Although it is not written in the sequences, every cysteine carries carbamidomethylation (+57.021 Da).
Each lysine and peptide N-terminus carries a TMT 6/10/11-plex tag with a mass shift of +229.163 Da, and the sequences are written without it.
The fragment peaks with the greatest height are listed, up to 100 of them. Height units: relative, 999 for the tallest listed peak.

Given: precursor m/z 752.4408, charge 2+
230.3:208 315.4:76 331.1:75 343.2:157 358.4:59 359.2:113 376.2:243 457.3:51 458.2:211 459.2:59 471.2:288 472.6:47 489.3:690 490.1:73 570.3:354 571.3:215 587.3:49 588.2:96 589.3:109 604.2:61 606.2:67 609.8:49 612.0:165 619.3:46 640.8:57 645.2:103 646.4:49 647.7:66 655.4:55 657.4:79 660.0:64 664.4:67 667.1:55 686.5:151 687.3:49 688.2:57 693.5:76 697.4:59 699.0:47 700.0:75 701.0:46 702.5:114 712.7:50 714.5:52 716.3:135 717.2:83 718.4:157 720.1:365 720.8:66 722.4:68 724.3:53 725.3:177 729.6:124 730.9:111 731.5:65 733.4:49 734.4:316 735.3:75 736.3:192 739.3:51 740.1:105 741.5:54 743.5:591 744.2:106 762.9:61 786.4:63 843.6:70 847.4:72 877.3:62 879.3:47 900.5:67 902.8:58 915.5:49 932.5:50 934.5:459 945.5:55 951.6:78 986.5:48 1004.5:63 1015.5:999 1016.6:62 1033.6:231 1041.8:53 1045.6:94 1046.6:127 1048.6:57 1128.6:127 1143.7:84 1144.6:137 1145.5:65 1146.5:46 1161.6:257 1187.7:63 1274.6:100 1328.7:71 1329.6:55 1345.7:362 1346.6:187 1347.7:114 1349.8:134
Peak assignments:
mz,ion
376.2,y1
489.3,y2
604.2,y3
718.4,y4
847.4,y5
934.5,y6
1033.6,y7
1161.6,y8
343.2,b1
471.2,b2
570.3,b3
657.4,b4
786.4,b5
900.5,b6
1015.5,b7
1128.6,b8
359.2,y1-NH3
587.3,y3-NH3
1143.7,y8-H2O
1144.6,y8-NH3
743.5,parent-H2O^2
1145.5,y8-NH3+i
What it could be:
* IQVSENDLK (near certain)
Modifications: only the fixed ones | Elemental formula: C60[13C]8H116N14[15N]2O21 | Error: -2.6 ppm | Matched intensity: 42% | Cleavages seen: 8 of 8 | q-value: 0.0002 | Neutral mass: 1502.867 Da

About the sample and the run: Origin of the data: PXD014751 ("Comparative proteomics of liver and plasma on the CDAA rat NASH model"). The sample derives from Rattus norvegicus. Peptides were produced with trypsin as the protease. The spectra come from Orbitrap Fusion Lumos, and fragmentation was by CID. MS2 resolution: low (0.5 m/z tolerance).